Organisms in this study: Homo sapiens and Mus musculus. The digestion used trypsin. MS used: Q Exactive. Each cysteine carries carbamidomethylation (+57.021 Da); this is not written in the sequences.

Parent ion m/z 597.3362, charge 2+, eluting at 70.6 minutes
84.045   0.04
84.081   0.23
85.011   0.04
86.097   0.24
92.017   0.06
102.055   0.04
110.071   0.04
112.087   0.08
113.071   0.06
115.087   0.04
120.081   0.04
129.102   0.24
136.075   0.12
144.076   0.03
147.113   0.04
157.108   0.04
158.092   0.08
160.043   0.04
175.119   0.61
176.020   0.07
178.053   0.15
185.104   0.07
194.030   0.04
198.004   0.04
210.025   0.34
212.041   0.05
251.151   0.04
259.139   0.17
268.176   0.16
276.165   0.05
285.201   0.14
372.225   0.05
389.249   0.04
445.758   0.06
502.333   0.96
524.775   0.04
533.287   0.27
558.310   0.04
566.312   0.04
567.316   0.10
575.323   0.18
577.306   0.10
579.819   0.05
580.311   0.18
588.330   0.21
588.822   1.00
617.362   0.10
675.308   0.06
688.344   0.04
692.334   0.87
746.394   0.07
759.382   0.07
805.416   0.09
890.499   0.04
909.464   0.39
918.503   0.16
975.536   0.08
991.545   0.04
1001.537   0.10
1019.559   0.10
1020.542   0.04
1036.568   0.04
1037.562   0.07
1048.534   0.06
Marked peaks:
- y1 +R, 175.119
- y2 +T, 276.165
- y3 +L, 389.249
- y4 +L, 502.333
- y5 +D, 617.362
- y6 +E, 746.394
- y7 +Y, 909.464
- y8++ +R, 533.287
- b2 +KR, 285.201
- b4 +YE, 577.306
- b5 +D, 692.334
- b6 +L, 805.416
- b7 +L, 918.503
- b8 +T, 1019.559
- y1-H2O, 157.108
- y1-NH3, 158.092
- y2-NH3, 259.139
- y3-NH3, 372.225
- y8-NH3, 1048.534
- y8-NH3++, 524.775
- b2-NH3, 268.176
- b5-NH3, 675.308
- b8-H2O, 1001.537
- p-H2O++, 588.330
- p-NH3++, 588.822
- imm E-H2O, 84.045
- imm K-NH3, 84.081
- imm L/I, 86.097
- imm E, 102.055
- imm R-NH3, 112.087
- imm Y, 136.075
Peptide call: KRYEDLLTR
Confidence: very high, 99%
Alternatives: n/a
Mods: none
Calculated mass: 1192.6564 Da
Share of listed intensity explained: 73%
Backbone bonds with an ion: 8 of 8
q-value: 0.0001
Organism: Homo sapiens
Residues the ladder does not order: none